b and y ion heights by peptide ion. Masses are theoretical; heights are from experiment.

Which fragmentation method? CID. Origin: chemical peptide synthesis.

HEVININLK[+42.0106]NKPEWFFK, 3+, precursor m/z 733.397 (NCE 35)
#1 m=221.128 h=20 "y(3)²⁺"
#2 m=267.109 h=100 "b(2)"
#3 m=294.181 h=50 "y(2)"
#4 m=366.177 h=50 "b(3)"
#5 m=441.250 h=40 "y(3)"
#6 m=479.261 h=50 "b(4)"
#7 m=491.263 h=10 "y(7)²⁺"
#8 m=548.285 h=20 "y(8)²⁺"
#9 m=552.314 h=10 "b(9)²⁺"
#10 m=593.304 h=70 "b(5)"
#11 m=609.336 h=10 "b(10)²⁺"
#12 m=627.329 h=90 "y(4)"
#13 m=633.338 h=50 "y(9)²⁺"
#14 m=673.383 h=10 "b(11)²⁺"
#15 m=689.880 h=60 "y(10)²⁺"
#16 m=706.388 h=110 "b(6)"
#17 m=721.909 h=130 "b(12)²⁺"
#18 m=746.901 h=60 "y(11)²⁺"
#19 m=756.372 h=10 "y(5)"
#20 m=786.431 h=40 "b(13)²⁺"
#21 m=803.443 h=30 "y(12)²⁺"
#22 m=820.431 h=90 "b(7)"
#23 m=853.424 h=280 "y(6)"
#24 m=860.464 h=190 "y(13)²⁺"
#25 m=879.470 h=40 "b(14)²⁺"
#26 m=917.007 h=180 "y(14)²⁺"
#27 m=933.515 h=100 "b(8)"
#28 m=953.005 h=40 "b(15)²⁺"
#29 m=966.541 h=999 "y(15)²⁺"
#30 m=981.519 h=40 "y(7)"
#31 m=1026.539 h=60 "b(16)²⁺"
#32 m=1031.062 h=569 "y(16)²⁺"
#33 m=1095.562 h=100 "y(8)"
#34 m=1103.621 h=80 "b(9)"
#35 m=1217.664 h=40 "b(10)"
#36 m=1265.668 h=40 "y(9)"
#37 m=1378.752 h=20 "y(10)"
#38 m=1492.795 h=20 "y(11)"

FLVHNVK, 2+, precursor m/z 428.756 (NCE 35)
#1 m=147.113 h=20 "y(1)"
#2 m=249.147 h=10 "b(4)²⁺"
#3 m=261.160 h=310 "b(2)"
#4 m=298.679 h=150 "y(5)²⁺"
#5 m=355.703 h=120 "b(6)²⁺"
#6 m=360.228 h=110 "b(3)"
#7 m=497.283 h=350 "y(4)"
#8 m=596.352 h=999 "y(5)"
#9 m=611.330 h=20 "b(5)"
#10 m=709.436 h=70 "y(6)"
#11 m=710.398 h=100 "b(6)"

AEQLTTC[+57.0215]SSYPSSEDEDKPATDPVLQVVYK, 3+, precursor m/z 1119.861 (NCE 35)
#1 m=329.146 h=20 "b(3)"
#2 m=409.245 h=20 "y(3)"
#3 m=442.230 h=40 "b(4)"
#4 m=508.313 h=20 "y(4)"
#5 m=543.277 h=40 "b(5)"
#6 m=581.329 h=10 "y(10)²⁺"
#7 m=636.372 h=30 "y(5)"
#8 m=644.325 h=30 "b(6)"
#9 m=665.374 h=70 "y(12)²⁺"
#10 m=729.422 h=70 "y(13)²⁺"
#11 m=749.456 h=30 "y(6)"
#12 m=786.935 h=60 "y(14)²⁺"
#13 m=804.356 h=40 "b(7)"
#14 m=848.524 h=20 "y(7)"
#15 m=851.457 h=30 "y(15)²⁺"
#16 m=891.388 h=50 "b(8)"
#17 m=908.970 h=90 "y(16)²⁺"
#18 m=945.577 h=270 "y(8)"
#19 m=973.491 h=60 "y(17)²⁺"
#20 m=978.420 h=60 "b(9)"
#21 m=1014.921 h=30 "b(18)²⁺"
#22 m=1017.007 h=30 "y(18)²⁺"
#23 m=1060.604 h=110 "y(9)"
#24 m=1063.447 h=20 "b(19)²⁺"
#25 m=1098.965 h=50 "b(20)²⁺"
#26 m=1109.050 h=999 "y(20)²⁺"
#27 m=1141.483 h=80 "b(10)"
#28 m=1161.651 h=40 "y(10)"
#29 m=1190.581 h=390 "y(21)²⁺"
#30 m=1207.003 h=60 "b(22)²⁺"
#31 m=1232.688 h=20 "y(11)"
#32 m=1234.097 h=320 "y(22)²⁺"
#33 m=1238.536 h=20 "b(11)"
#34 m=1277.613 h=450 "y(23)²⁺"
#35 m=1305.063 h=20 "b(24)²⁺"
#36 m=1325.568 h=20 "b(12)"
#37 m=1329.741 h=170 "y(12)"
#38 m=1361.605 h=10 "b(25)²⁺"
#39 m=1408.153 h=579 "y(25)²⁺"
#40 m=1412.600 h=10 "b(13)"
#41 m=1425.635 h=10 "b(26)²⁺"
#42 m=1457.836 h=40 "y(13)"
#43 m=1458.676 h=549 "y(26)²⁺"
#44 m=1515.218 h=30 "y(27)²⁺"
#45 m=1541.642 h=10 "b(14)"
#46 m=1572.863 h=20 "y(14)"
#47 m=1701.906 h=20 "y(15)"
#48 m=1900.739 h=10 "b(17)"

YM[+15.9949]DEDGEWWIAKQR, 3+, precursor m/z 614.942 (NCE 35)
#1 m=311.106 h=40 "b(2)"
#2 m=401.240 h=10 "y(6)²⁺"
#3 m=426.133 h=20 "b(3)"
#4 m=431.272 h=10 "y(3)"
#5 m=494.280 h=60 "y(7)²⁺"
#6 m=502.310 h=40 "y(4)"
#7 m=555.176 h=10 "b(4)"
#8 m=558.801 h=10 "y(8)²⁺"
#9 m=587.312 h=100 "y(9)²⁺"
#10 m=644.825 h=80 "y(10)²⁺"
#11 m=670.202 h=10 "b(5)"
#12 m=709.347 h=90 "y(11)²⁺"
#13 m=766.860 h=999 "y(12)²⁺"
#14 m=801.473 h=20 "y(6)"
#15 m=840.378 h=150 "y(13)²⁺"
#16 m=987.552 h=10 "y(7)"
#17 m=1042.346 h=10 "b(8)"

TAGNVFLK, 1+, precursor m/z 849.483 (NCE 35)
#1 m=260.197 h=33 "y(2)"
#2 m=344.156 h=132 "b(4)"
#3 m=407.265 h=999 "y(3)"
#4 m=443.225 h=285 "b(5)"
#5 m=506.334 h=307 "y(4)"
#6 m=590.293 h=296 "b(6)"
#7 m=620.377 h=132 "y(5)"
#8 m=677.398 h=758 "y(6)"
#9 m=703.377 h=702 "b(7)"
#10 m=748.435 h=121 "y(7)"

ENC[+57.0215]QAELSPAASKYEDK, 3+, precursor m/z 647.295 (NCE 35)
#1 m=262.140 h=40 "y(2)"
#2 m=277.626 h=10 "y(4)²⁺"
#3 m=385.190 h=60 "y(6)²⁺"
#4 m=404.123 h=20 "b(3)"
#5 m=420.709 h=20 "y(7)²⁺"
#6 m=456.227 h=30 "y(8)²⁺"
#7 m=504.753 h=350 "y(9)²⁺"
#8 m=532.182 h=20 "b(4)"
#9 m=548.269 h=789 "y(10)²⁺"
#10 m=554.246 h=20 "y(4)"
#11 m=603.219 h=20 "b(5)"
#12 m=604.812 h=959 "y(11)²⁺"
#13 m=669.333 h=999 "y(12)²⁺"
#14 m=704.851 h=719 "y(13)²⁺"
#15 m=769.373 h=480 "y(6)"
#16 m=840.410 h=70 "y(7)"
#17 m=848.896 h=290 "y(15)²⁺"
#18 m=897.386 h=30 "b(16)²⁺"
#19 m=905.917 h=20 "y(16)²⁺"
#20 m=911.447 h=40 "y(8)"
#21 m=1008.500 h=20 "y(9)"
#22 m=1095.532 h=10 "y(10)"

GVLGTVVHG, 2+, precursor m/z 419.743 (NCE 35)
#1 m=157.097 h=100 "b(2)"
#2 m=213.098 h=20 "y(2)"
#3 m=270.181 h=150 "b(3)"
#4 m=312.167 h=50 "y(3)"
#5 m=327.203 h=50 "b(4)"
#6 m=341.698 h=340 "y(7)²⁺"
#7 m=382.227 h=60 "b(8)²⁺"
#8 m=391.232 h=60 "y(8)²⁺"
#9 m=411.235 h=999 "y(4)"
#10 m=428.250 h=30 "b(5)"
#11 m=512.283 h=70 "y(5)"
#12 m=527.319 h=40 "b(6)"
#13 m=569.304 h=320 "y(6)"
#14 m=626.387 h=20 "b(7)"
#15 m=682.388 h=350 "y(7)"

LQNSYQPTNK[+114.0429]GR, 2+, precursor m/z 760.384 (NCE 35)
#1 m=232.140 h=20 "y(2)"
#2 m=242.150 h=40 "b(2)"
#3 m=356.193 h=30 "b(3)"
#4 m=443.225 h=40 "b(4)"
#5 m=457.744 h=20 "y(7)²⁺"
#6 m=474.278 h=50 "y(3)"
#7 m=539.275 h=10 "y(8)²⁺"
#8 m=588.321 h=110 "y(4)"
#9 m=606.288 h=90 "b(5)"
#10 m=639.813 h=180 "y(10)²⁺"
#11 m=689.369 h=30 "y(5)"
#12 m=703.842 h=100 "y(11)²⁺"
#13 m=734.347 h=210 "b(6)"
#14 m=786.422 h=999 "y(6)"
#15 m=914.480 h=280 "y(7)"
#16 m=932.447 h=10 "b(8)"
#17 m=1046.490 h=10 "b(9)"
#18 m=1077.544 h=100 "y(8)"
#19 m=1164.576 h=60 "y(9)"
#20 m=1278.619 h=80 "y(10)"
#21 m=1288.628 h=30 "b(10)"

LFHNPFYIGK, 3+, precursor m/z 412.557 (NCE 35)
#1 m=147.113 h=10 "y(1)"
#2 m=204.134 h=70 "y(2)"
#3 m=240.644 h=40 "y(4)²⁺"
#4 m=256.634 h=30 "b(4)²⁺"
#5 m=305.161 h=20 "b(5)²⁺"
#6 m=317.218 h=230 "y(3)"
#7 m=362.705 h=240 "y(6)²⁺"
#8 m=378.695 h=150 "b(6)²⁺"
#9 m=398.219 h=40 "b(3)"
#10 m=460.227 h=40 "b(7)²⁺"
#11 m=480.282 h=999 "y(4)"
#12 m=488.256 h=80 "y(8)²⁺"
#13 m=512.262 h=90 "b(4)"
#14 m=516.769 h=10 "b(8)²⁺"
#15 m=545.279 h=10 "b(9)²⁺"
#16 m=561.790 h=260 "y(9)²⁺"
#17 m=609.314 h=30 "b(5)"
#18 m=627.350 h=30 "y(5)"
#19 m=724.403 h=30 "y(6)"
#20 m=756.383 h=30 "b(6)"
#21 m=919.446 h=10 "b(7)"

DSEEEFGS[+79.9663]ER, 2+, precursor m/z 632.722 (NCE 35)
#1 m=203.066 h=30 "b(2)"
#2 m=304.162 h=140 "y(2)"
#3 m=332.109 h=90 "b(3)"
#4 m=338.129 h=20 "y(5)²⁺"
#5 m=461.151 h=400 "b(4)"
#6 m=467.171 h=20 "y(7)²⁺"
#7 m=471.160 h=270 "y(3)"
#8 m=528.181 h=769 "y(4)"
#9 m=531.692 h=170 "y(8)²⁺"
#10 m=575.208 h=799 "y(9)²⁺"
#11 m=590.194 h=719 "b(5)"
#12 m=675.250 h=999 "y(5)"
#13 m=737.262 h=500 "b(6)"
#14 m=794.284 h=160 "b(7)"
#15 m=804.292 h=360 "y(6)"
#16 m=933.335 h=250 "y(7)"
#17 m=961.282 h=40 "b(8)"
#18 m=1062.378 h=40 "y(8)"
#19 m=1090.325 h=20 "b(9)"

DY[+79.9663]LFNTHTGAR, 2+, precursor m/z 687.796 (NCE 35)
#1 m=246.156 h=20 "y(2)"
#2 m=271.146 h=40 "y(5)²⁺"
#3 m=303.178 h=170 "y(3)"
#4 m=359.064 h=779 "b(2)"
#5 m=378.691 h=30 "y(7)²⁺"
#6 m=404.225 h=410 "y(4)"
#7 m=452.225 h=100 "y(8)²⁺"
#8 m=472.148 h=709 "b(3)"
#9 m=486.187 h=20 "b(7)²⁺"
#10 m=508.767 h=370 "y(9)²⁺"
#11 m=541.284 h=490 "y(5)"
#12 m=619.216 h=150 "b(4)"
#13 m=630.282 h=689 "y(10)²⁺"
#14 m=642.332 h=619 "y(6)"
#15 m=733.259 h=60 "b(5)"
#16 m=756.375 h=999 "y(7)"
#17 m=834.307 h=90 "b(6)"
#18 m=903.443 h=789 "y(8)"
#19 m=971.366 h=170 "b(7)"
#20 m=1016.527 h=200 "y(9)"
#21 m=1072.414 h=70 "b(8)"
#22 m=1129.435 h=30 "b(9)"
#23 m=1200.472 h=110 "b(10)"

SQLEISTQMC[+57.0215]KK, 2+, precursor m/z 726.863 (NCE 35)
#1 m=216.098 h=120 "b(2)"
#2 m=275.208 h=30 "y(2)"
#3 m=329.182 h=140 "b(3)"
#4 m=435.238 h=100 "y(3)"
#5 m=441.712 h=70 "y(7)²⁺"
#6 m=458.225 h=200 "b(4)"
#7 m=498.254 h=70 "y(8)²⁺"
#8 m=562.776 h=110 "y(9)²⁺"
#9 m=566.279 h=170 "y(4)"
#10 m=571.309 h=90 "b(5)"
#11 m=619.318 h=659 "y(10)²⁺"
#12 m=653.810 h=10 "b(11)²⁺"
#13 m=658.341 h=30 "b(6)"
#14 m=683.347 h=80 "y(11)²⁺"
#15 m=694.337 h=200 "y(5)"
#16 m=759.388 h=20 "b(7)"
#17 m=795.385 h=240 "y(6)"
#18 m=882.417 h=999 "y(7)"
#19 m=887.447 h=30 "b(8)"
#20 m=995.501 h=629 "y(8)"
#21 m=1018.487 h=50 "b(9)"
#22 m=1124.544 h=410 "y(9)"
#23 m=1178.518 h=30 "b(10)"
#24 m=1237.628 h=290 "y(10)"
#25 m=1306.613 h=40 "b(11)"